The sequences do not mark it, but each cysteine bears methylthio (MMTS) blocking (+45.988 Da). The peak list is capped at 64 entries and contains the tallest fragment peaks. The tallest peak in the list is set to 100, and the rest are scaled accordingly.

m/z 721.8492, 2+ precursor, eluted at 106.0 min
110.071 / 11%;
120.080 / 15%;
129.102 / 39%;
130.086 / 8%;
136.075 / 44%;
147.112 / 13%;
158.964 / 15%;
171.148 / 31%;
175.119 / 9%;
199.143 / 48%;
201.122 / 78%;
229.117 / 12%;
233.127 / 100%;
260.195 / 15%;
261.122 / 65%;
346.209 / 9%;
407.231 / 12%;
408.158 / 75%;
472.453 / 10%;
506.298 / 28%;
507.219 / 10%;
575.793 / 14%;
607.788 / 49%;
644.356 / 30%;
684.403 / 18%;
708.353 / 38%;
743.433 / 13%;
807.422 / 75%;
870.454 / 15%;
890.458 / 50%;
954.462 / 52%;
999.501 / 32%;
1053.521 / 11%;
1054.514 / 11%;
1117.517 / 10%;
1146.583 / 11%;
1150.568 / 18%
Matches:
* DIPYM[Oxidation]VSDVM[Oxidation]LK (0.99)
Modified residues: oxidation on M5 and oxidation on M10
Monoisotopic mass: 1441.6833 Da
Precursor error: +0.4 ppm
Intensity explained: 61%
Backbone bonds with an ion: 9 of 11
Taxon: Saccharomyces cerevisiae
Neutral mass: 1441.684 Da
Peak labels:
ion	m/z
y1-18	129.102
y1-17	130.086
imm Y	136.075
y1	147.112
a2	201.122
b2	229.117
y2	260.195
y3	407.231
int(PYM[Oxidation])	408.158
y4	506.298
y10-64(2+)	575.793
y10(2+)	607.788
y6-64	644.356
y6	708.353
y7	807.422
y8-64	890.458
y8	954.462
y9-64	1053.521
y9	1117.517
y10-64	1150.568

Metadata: Species of origin: Saccharomyces cerevisiae. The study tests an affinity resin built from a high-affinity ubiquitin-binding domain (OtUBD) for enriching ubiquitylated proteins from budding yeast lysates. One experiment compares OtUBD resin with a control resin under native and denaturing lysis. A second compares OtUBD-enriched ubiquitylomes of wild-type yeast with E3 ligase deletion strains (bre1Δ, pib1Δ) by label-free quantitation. Sample details: material: whole cell lysate, affinity pulldown eluate; medium: YPD; time: mid-exponential phase. Protein digestion was performed with trypsin. The measurements were made on Q Exactive.